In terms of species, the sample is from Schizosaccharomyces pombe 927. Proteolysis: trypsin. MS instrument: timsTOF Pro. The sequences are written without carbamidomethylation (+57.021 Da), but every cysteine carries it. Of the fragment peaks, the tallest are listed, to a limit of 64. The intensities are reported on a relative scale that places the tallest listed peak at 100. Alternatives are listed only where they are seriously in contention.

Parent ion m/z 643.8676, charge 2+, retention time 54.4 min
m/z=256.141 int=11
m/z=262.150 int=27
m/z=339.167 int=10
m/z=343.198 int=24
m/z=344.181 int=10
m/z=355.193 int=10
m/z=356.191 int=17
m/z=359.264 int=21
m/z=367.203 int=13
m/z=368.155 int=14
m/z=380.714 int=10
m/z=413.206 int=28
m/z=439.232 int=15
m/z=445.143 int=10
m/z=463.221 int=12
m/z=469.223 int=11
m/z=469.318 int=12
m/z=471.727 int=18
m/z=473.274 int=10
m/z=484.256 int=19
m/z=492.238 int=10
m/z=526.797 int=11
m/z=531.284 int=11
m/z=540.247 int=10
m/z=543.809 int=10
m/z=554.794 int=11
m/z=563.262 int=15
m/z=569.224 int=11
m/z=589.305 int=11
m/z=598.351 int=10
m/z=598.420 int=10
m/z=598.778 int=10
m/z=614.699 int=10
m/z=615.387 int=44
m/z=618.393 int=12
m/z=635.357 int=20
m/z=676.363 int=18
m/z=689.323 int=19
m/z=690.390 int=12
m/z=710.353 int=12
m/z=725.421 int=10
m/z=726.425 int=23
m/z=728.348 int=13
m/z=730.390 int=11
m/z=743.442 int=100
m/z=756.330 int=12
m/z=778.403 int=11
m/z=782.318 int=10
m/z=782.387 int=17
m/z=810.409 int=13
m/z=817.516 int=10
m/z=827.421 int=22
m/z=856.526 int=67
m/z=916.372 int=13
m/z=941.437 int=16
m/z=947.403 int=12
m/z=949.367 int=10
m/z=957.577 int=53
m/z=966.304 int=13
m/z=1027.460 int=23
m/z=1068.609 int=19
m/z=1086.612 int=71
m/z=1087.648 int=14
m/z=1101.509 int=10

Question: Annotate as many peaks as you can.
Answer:
- y6+, 743.442
- y9+, 1086.612
- y7+, 856.526
- y8+, 957.577
- y5+, 615.387
- b4-H2O+, 413.206
- internal TLQ, 343.198
- y6-NH3+, 726.425
- y3+, 359.264
- precursor-NH3++, 635.357
- y9-H2O+, 1068.609
- internal QQV, 356.191
- internal ETL, 344.181
- y5-NH3+, 598.351
- y9++, 543.809

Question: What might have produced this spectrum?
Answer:
#1 TVETLQQQVIK - 99%

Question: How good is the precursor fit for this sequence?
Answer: The computed m/z is 643.8694; the error is therefore -2.7 ppm.

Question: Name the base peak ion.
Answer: That's y6+ at m/z 743.442, in other words the last 6 residues (QQQVIK), charge 1+.

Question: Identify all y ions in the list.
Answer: y3, y5, y6, y7, y8 and y9.